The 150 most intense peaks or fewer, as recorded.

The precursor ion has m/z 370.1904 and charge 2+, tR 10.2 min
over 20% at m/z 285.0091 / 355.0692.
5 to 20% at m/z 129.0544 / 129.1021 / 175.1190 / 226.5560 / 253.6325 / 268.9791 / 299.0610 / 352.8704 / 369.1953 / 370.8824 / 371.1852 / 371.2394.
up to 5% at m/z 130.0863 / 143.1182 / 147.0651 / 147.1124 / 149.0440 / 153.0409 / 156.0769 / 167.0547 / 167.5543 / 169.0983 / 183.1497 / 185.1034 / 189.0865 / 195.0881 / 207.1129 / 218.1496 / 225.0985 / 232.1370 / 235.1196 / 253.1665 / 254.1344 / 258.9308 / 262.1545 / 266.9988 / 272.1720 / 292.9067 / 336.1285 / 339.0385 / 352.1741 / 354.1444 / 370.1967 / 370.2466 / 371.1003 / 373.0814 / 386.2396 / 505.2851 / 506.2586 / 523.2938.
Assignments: y1 = 147.1124 | y2 = 218.1496 | y4 = 386.2396 | y5 = 523.2938 | y5 2+ = 262.1545 | b3 = 354.1444 | y1-H2O = 129.1021 | y1-NH3 = 130.0863 | b3-H2O = 336.1285 | a2 = 189.0865
First choice: SEHPAAK
Probability: 0.90
PTMs: none
Chemical formula: C31H50N10O11
Monoisotopic mass: 738.3661 Da
Matched intensity: 9%
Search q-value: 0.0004
Observed mass: 738.366 Da

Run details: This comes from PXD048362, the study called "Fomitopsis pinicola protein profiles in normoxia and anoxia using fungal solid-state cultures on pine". The sample was prepared from Fomitopsis pinicola. Peptides were produced with trypsin as the protease. Instrument for these spectra: Orbitrap Exploris 480.